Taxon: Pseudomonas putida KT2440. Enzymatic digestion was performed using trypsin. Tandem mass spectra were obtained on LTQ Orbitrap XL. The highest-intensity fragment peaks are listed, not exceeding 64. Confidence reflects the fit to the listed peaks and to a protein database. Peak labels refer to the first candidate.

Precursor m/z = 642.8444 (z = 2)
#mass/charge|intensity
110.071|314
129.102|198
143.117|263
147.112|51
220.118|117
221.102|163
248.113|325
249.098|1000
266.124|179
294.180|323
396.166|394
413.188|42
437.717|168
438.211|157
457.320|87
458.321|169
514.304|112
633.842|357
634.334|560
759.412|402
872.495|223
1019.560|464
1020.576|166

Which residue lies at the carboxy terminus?
The residue is lysine (K).

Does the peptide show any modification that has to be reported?
No.

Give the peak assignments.
110.07 [Imm-H]; 129.10 [y1-H2O+]; 147.11 [y1+]; 248.11 [b2-H2O+]; 249.10 [b2-NH3+]; 266.12 [b2+]; 294.18 [y2+]; 396.17 [b3-NH3+]; 413.19 [b3+]; 437.72 [b8-H2O++]; 438.21 [b8-NH3++]; 633.84 [precursor-H2O++]; 634.33 [precursor-NH3++]; 759.41 [y7+]; 872.50 [y8+]; 1019.56 [y9+]

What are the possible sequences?
QHFLGATHVFK
Assignment confidence: very strong

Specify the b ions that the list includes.
b2 and b3.

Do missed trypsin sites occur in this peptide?
No site was missed.